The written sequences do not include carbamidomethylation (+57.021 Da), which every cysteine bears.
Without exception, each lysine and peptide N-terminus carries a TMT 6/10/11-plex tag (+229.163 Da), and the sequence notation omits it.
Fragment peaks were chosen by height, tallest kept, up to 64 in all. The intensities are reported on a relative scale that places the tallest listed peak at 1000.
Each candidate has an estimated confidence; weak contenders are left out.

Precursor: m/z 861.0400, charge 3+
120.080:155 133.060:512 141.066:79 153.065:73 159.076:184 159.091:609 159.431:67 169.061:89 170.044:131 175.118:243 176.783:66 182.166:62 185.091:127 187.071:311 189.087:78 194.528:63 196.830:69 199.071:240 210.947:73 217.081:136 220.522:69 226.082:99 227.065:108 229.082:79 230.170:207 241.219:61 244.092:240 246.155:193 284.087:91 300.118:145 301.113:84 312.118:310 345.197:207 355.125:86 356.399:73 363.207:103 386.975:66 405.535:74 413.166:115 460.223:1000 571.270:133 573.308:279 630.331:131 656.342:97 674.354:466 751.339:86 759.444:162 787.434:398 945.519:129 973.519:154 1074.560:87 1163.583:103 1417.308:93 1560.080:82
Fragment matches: y1 +N at 133.060; b1 +D at 345.197; b2 +N(+0.98) at 460.223; b3 +L at 573.308; b4 +T at 674.354; b5 +L at 787.434; b6 +W at 973.519; b7 +T at 1074.560; y2-H2O at 244.092; y3-H2O at 301.113; b4-H2O at 656.342; a5 at 759.444; a6 at 945.519; internal EG-CO at 159.076; internal EG-H2O at 169.061; internal EG at 187.071; internal TS at 189.087; internal SE-H2O at 199.071; internal SE at 217.081; immonium W at 159.091; tag ion at 230.170
Ranking: {"DN(+0.98)LTLWTSENQGDEGDAGEGEN": "90%"}
Elemental formula: C102[13C]4H158N27[15N]O47
Explained intensity: 62%
Bond coverage: 8 of 21
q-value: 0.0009
Source protein: 14-3-3 protein beta/alpha (YWHAB, P31946)
Location: 225-246
Species: Homo sapiens
Measured neutral mass: 2580.098 Da
Order not fixed by the main ion series: S8-E21

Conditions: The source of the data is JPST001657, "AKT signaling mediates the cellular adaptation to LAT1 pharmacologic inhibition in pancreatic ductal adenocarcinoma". The biological material was derived from Homo sapiens. Recorded for this sample: strain: MIA PaCa-2; material: cells. Protein digestion was performed with trypsin. Mass spectrometer: Q Exactive.